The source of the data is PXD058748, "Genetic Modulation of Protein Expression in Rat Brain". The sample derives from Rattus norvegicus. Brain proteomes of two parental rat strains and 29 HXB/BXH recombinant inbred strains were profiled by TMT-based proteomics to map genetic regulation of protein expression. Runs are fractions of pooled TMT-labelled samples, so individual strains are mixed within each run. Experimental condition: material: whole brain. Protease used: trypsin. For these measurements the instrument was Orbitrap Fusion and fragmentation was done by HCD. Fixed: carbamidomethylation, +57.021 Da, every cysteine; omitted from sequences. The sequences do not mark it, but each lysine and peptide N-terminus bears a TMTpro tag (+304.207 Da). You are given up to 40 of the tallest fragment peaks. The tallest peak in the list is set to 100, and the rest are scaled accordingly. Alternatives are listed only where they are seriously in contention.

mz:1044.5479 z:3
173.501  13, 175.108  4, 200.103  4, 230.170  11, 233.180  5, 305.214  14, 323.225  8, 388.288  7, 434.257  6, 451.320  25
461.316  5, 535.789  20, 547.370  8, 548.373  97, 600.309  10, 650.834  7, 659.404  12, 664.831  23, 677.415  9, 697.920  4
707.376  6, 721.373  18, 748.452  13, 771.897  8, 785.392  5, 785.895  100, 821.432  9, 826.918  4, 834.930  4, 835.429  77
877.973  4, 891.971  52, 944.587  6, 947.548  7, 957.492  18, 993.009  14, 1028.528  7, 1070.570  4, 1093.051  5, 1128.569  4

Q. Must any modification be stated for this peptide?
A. None.

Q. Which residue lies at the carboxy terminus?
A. It is lysine (K).

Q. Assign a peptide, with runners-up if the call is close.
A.
1. RPYPHDEELEVLMAAEAQAEPK	very high

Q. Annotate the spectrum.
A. 200.103 [int(AQ)], 305.214 [cleaved tag], 451.320 [y1], 461.316 [b1], 535.789 [b6²⁺], 548.373 [y2], 600.309 [b7²⁺], 659.404 [y3-H2O], 664.831 [b8²⁺], 677.415 [y3], 721.373 [b9²⁺], 748.452 [y4], 785.895 [b10²⁺], 826.918 [b11-NH3²⁺], 835.429 [b11²⁺], 891.971 [b12²⁺], 947.548 [y6], 957.492 [b13²⁺], 993.009 [b14²⁺], 1028.528 [b15²⁺], 1070.570 [b6], 1093.051 [b16²⁺], 1128.569 [b17²⁺]

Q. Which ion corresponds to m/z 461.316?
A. The ion b1 gives the peak at m/z 461.316; it corresponds to the first residue (R), charge 1+.

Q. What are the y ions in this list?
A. y1, y2, y3, y4 and y6.

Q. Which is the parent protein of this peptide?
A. Microtubule-associated protein 2 (Map2, P15146), residues 1329 to 1350.